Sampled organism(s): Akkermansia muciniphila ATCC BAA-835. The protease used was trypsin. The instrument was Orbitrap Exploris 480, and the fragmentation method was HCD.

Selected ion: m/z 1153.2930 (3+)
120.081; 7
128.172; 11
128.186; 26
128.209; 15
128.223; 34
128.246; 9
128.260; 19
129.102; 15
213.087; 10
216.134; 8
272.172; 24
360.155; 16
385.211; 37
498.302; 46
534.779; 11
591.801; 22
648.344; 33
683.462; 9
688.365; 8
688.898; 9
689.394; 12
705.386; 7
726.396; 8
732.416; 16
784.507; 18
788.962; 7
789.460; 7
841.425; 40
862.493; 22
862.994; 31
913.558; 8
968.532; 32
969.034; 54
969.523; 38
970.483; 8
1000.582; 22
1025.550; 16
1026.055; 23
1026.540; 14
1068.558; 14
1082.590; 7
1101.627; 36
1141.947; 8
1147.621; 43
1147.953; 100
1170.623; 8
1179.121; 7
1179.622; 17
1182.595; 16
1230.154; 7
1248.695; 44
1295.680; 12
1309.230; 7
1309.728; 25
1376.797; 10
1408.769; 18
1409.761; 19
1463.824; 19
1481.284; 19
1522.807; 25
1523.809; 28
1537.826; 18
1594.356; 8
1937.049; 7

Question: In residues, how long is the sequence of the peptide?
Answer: Peptide length = 30 residues.

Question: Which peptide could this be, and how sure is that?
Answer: {"RLDIPMDQVNLLNPDFLSKFTSETGKILPR": 0.99}

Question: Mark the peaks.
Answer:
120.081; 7 [imm. F]
128.172; 11 [?]
128.186; 26 [?]
128.209; 15 [?]
128.223; 34 [?]
128.246; 9 [?]
128.260; 19 [?]
129.102; 15 [?]
213.087; 10 [internal PD]
216.134; 8 [internal SK]
272.172; 24 [y2]
360.155; 16 [internal PDF]
385.211; 37 [?]
498.302; 46 [b4]
534.779; 11 [b9^2+]
591.801; 22 [b10^2+]
648.344; 33 [b11^2+]
683.462; 9 [y6]
688.365; 8 [internal PDFLSK]
688.898; 9 [y12^2+]
689.394; 12 [y12^2+ isotope]
705.386; 7 [?]
726.396; 8 [b6]
732.416; 16 [y13^2+]
784.507; 18 [y7]
788.962; 7 [y14^2+]
789.460; 7 [y14^2+ isotope]
841.425; 40 [b7]
862.493; 22 [y15^2+]
862.994; 31 [y15^2+ isotope]
913.558; 8 [?]
968.532; 32 [y17^2+]
969.034; 54 [y17^2+ isotope]
969.523; 38 [?]
970.483; 8 [?]
1000.582; 22 [y9]
1025.550; 16 [y18^2+]
1026.055; 23 [y18^2+ isotope]
1026.540; 14 [?]
1068.558; 14 [b9]
1082.590; 7 [?]
1101.627; 36 [y10]
1141.947; 8 [?]
1147.621; 43 [precursor-17^3+]
1147.953; 100 [precursor-17^3+ isotope]
1170.623; 8 [?]
1179.121; 7 [b20^2+]
1179.622; 17 [b20^2+ isotope]
1182.595; 16 [b10]
1230.154; 7 [?]
1248.695; 44 [y11]
1295.680; 12 [b11]
1309.230; 7 [y23^2+]
1309.728; 25 [?]
1376.797; 10 [y12]
1408.769; 18 [b12]
1409.761; 19 [b12 isotope]
1463.824; 19 [y13]
1481.284; 19 [?]
1522.807; 25 [b13]
1523.809; 28 [b13 isotope]
1537.826; 18 [?]
1594.356; 8 [?]
1937.049; 7 [?]

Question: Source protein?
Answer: Small ribosomal subunit protein bS18 (Amuc_0094, B2ULP5), residues 25 to 54.

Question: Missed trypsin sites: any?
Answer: The peptide has 3, after R1, K19 and K26.